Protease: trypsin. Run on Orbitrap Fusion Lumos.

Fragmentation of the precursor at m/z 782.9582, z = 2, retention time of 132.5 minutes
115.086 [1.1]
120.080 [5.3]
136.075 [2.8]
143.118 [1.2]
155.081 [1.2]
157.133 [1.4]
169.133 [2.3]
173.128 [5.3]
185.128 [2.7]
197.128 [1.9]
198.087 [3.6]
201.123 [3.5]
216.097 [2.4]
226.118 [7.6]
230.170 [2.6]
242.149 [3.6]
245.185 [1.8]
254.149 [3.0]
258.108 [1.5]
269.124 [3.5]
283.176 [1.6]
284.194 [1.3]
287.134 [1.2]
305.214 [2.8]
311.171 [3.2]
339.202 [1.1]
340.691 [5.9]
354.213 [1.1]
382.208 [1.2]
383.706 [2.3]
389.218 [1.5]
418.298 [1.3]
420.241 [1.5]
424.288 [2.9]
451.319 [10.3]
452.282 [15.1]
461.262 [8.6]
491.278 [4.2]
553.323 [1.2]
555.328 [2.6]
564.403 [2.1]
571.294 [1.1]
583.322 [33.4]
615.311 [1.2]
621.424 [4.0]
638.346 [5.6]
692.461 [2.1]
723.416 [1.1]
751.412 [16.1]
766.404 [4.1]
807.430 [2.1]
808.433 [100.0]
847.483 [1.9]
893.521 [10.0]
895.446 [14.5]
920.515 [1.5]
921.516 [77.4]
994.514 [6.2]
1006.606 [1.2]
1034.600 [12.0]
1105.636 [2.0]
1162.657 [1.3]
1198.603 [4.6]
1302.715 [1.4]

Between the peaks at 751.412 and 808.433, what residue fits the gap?
Gap 57.021: glycine (G), residue mass 57.021.

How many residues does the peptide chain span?
A total of 13 residues.

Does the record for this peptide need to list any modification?
Yes: a TMTpro tag on the N-terminus.

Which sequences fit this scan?
[+304.2071]-FMPAGLIAGASLL (99%)

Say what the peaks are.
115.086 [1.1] unassigned
120.080 [5.3] immonium F
136.075 [2.8] unassigned
143.118 [1.2] unassigned
155.081 [1.2] unassigned
157.133 [1.4] IA-CO internal
169.133 [2.3] unassigned
173.128 [5.3] SL-CO internal
185.128 [2.7] IA internal
197.128 [1.9] unassigned
198.087 [3.6] GAS-H2O internal
201.123 [3.5] SL internal
216.097 [2.4] GAS internal
226.118 [7.6] PAG internal
230.170 [2.6] unassigned
242.149 [3.6] AGL internal
245.185 [1.8] y2
254.149 [3.0] unassigned
258.108 [1.5] unassigned
269.124 [3.5] unassigned
283.176 [1.6] unassigned
284.194 [1.3] GLI internal
287.134 [1.2] AGAS internal
305.214 [2.8] intact tag
311.171 [3.2] unassigned
339.202 [1.1] PAGL internal
340.691 [5.9] unassigned
354.213 [1.1] unassigned
382.208 [1.2] unassigned
383.706 [2.3] unassigned
389.218 [1.5] unassigned
418.298 [1.3] unassigned
420.241 [1.5] unassigned
424.288 [2.9] a1
451.319 [10.3] unassigned
452.282 [15.1] b1
461.262 [8.6] unassigned
491.278 [4.2] unassigned
553.323 [1.2] unassigned
555.328 [2.6] a2
564.403 [2.1] unassigned
571.294 [1.1] unassigned
583.322 [33.4] b2
615.311 [1.2] unassigned
621.424 [4.0] unassigned
638.346 [5.6] unassigned
692.461 [2.1] unassigned
723.416 [1.1] a4
751.412 [16.1] b4
766.404 [4.1] unassigned
807.430 [2.1] unassigned
808.433 [100.0] b5
847.483 [1.9] unassigned
893.521 [10.0] a6
895.446 [14.5] unassigned
920.515 [1.5] unassigned
921.516 [77.4] b6
994.514 [6.2] unassigned
1006.606 [1.2] a7
1034.600 [12.0] b7
1105.636 [2.0] b8
1162.657 [1.3] b9
1198.603 [4.6] unassigned
1302.715 [1.4] b11-H2O

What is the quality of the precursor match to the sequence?
We calculate m/z 782.9582, so the error is -0.1 ppm.